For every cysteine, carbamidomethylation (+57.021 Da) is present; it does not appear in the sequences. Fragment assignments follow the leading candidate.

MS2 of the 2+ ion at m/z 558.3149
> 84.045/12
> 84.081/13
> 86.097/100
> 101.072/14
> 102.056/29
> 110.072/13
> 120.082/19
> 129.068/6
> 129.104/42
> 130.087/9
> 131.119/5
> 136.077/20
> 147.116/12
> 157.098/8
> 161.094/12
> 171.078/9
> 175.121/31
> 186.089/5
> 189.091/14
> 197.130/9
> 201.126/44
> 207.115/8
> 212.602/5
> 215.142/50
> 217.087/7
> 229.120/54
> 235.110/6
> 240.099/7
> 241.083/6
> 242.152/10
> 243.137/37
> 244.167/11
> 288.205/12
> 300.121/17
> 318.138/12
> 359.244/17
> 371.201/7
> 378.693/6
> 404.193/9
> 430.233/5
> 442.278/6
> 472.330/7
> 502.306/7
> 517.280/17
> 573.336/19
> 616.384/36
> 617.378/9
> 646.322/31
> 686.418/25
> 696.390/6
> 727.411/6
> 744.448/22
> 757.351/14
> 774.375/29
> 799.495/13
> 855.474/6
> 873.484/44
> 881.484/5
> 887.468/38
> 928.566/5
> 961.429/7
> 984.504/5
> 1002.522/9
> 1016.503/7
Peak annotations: E-H2O immonium 84.045, L/I immonium 86.097, Q immonium 101.072, E immonium 102.056, y1 175.121, a2 215.142, b2 243.137, y2 288.205, y3 359.244, y4 472.330, y6 616.384, y7 744.448, y8-H2O 855.474, y8 873.484
Candidate peptides:
- LEEQGSIALR	very high
PTMs: none
Intensity explained: 39%
Backbone bonds with an ion: 7 of 9
Protein's organism: Homo sapiens
Precursor neutral mass: 1114.615 Da
Order not shown by the fragments: L1-E2, G5-S6

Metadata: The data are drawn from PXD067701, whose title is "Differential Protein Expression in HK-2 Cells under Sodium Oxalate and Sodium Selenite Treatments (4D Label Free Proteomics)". This sample is of Homo sapiens origin. The sample: strain: HK-2; material: cells. The protein sample was treated with trypsin for digestion. Fragment spectra were generated by HCD and measured on Q Exactive.